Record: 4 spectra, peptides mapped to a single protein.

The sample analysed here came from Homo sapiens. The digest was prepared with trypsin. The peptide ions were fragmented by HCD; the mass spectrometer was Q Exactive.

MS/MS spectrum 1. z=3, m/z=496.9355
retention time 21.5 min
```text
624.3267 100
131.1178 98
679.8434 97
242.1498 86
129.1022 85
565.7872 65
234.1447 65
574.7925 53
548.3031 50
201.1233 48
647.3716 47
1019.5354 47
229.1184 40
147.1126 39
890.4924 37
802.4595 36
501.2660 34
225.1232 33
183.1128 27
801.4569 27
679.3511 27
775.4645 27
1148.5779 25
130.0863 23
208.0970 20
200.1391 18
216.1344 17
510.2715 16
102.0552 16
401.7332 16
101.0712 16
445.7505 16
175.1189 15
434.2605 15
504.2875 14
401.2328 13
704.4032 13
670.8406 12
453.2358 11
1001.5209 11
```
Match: LQVEEDKVNSLSK
Confidence in the match: almost certain
Ion assignments: {"y11++": 624.3267, "y12-NH3++": 679.8434, "b2": 242.1498, "y1-H2O": 129.1022, "y10-H2O++": 565.7872, "y2": 234.1447, "y10++": 574.7925, "y5": 548.3031, "internal SL": 201.1233, "y6": 647.3716, "y9": 1019.5354, "internal VE": 229.1184, "y1": 147.1126, "y8": 890.4924, "y9-H2O++": 501.2660, "b2-NH3": 225.1232, "internal SL-H2O": 183.1128, "y12-H2O++": 679.3511, "y7": 775.4645, "y10": 1148.5779, "y1-NH3": 130.0863, "y2-H2O": 216.1344, "y9++": 510.2715, "immonium E": 102.0552, "immonium Q": 101.0712, "y8++": 445.7505, "y4": 434.2605, "b4-NH3": 453.2358, "y9-H2O": 1001.5209}

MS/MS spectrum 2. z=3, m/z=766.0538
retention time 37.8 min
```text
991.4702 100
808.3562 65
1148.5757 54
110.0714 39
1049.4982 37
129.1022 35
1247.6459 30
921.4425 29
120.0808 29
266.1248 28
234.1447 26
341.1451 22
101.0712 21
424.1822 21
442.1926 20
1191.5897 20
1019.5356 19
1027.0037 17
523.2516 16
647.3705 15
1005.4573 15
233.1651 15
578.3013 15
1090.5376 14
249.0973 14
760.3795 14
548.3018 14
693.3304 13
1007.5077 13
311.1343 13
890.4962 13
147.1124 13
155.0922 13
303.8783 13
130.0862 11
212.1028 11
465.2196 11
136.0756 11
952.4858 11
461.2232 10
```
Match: HQQALDDLQVEEDKVNSLSK
Confidence in the match: almost certain
Ion assignments: {"b7": 808.3562, "b10": 1148.5757, "immonium H": 110.0714, "b9": 1049.4982, "y1-H2O": 129.1022, "y11": 1247.6459, "b8": 921.4425, "b2": 266.1248, "y2": 234.1447, "immonium Q": 101.0712, "y9": 1019.5356, "y6": 647.3705, "b5": 578.3013, "b2-NH3": 249.0973, "precursor-NH3+++": 760.3795, "y5": 548.3018, "b6": 693.3304, "y18-NH3++": 1007.5077, "y8": 890.4962, "y1": 147.1124, "y1-NH3": 130.0862, "b4": 465.2196, "b8++": 461.2232}

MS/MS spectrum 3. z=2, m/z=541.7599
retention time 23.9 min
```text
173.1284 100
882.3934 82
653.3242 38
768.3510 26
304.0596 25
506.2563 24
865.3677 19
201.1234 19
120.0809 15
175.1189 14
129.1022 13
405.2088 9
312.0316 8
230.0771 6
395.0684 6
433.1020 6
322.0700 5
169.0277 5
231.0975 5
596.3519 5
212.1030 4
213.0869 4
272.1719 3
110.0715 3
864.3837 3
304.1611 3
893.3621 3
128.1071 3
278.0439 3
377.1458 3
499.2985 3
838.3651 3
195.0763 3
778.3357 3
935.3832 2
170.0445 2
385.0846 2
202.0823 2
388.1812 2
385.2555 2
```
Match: SLNDFTTQ[+0.9840]R
Confidence in the match: almost certain
Ion assignments: {"a2": 173.1284, "y7": 882.3934, "y5": 653.3242, "y6": 768.3510, "y4": 506.2563, "y7-NH3": 865.3677, "b2": 201.1234, "immonium F": 120.0809, "y1": 175.1189, "y3": 405.2088, "internal ND": 230.0771, "internal TQ[+0.9840]": 231.0975, "internal TQ[+0.9840]-H2O": 213.0869, "y7-H2O": 864.3837, "y2": 304.1611, "internal NDF": 377.1458, "internal ND-CO": 202.0823, "y3-NH3": 388.1812}

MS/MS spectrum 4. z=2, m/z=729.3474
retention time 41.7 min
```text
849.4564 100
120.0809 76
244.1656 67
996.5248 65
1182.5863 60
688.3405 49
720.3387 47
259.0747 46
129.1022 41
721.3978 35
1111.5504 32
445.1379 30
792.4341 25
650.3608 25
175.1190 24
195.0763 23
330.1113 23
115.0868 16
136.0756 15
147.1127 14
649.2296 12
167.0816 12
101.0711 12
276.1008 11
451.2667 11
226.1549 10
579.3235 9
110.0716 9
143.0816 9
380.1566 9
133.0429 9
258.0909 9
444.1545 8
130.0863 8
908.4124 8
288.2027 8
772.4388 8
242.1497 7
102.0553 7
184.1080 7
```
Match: QM[+15.9949]ADFGAAAQYLR
Confidence in the match: almost certain
Ion assignments: {"y8": 849.4564, "immonium F": 120.0809, "y9": 996.5248, "y11": 1182.5863, "precursor-H2O++": 720.3387, "b2-NH3": 259.0747, "y6": 721.3978, "y10": 1111.5504, "b4-NH3": 445.1379, "y7": 792.4341, "y5": 650.3608, "y1": 175.1190, "b3-NH3": 330.1113, "internal AA-CO": 115.0868, "immonium Y": 136.0756, "b6-NH3": 649.2296, "a1": 101.0711, "b2": 276.1008, "y3": 451.2667, "y4": 579.3235, "internal AA": 143.0816, "b2-H2O": 258.0909, "b4-H2O": 444.1545, "y2": 288.2027}

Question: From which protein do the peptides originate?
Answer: Myosin-6 (MYH6, P13533).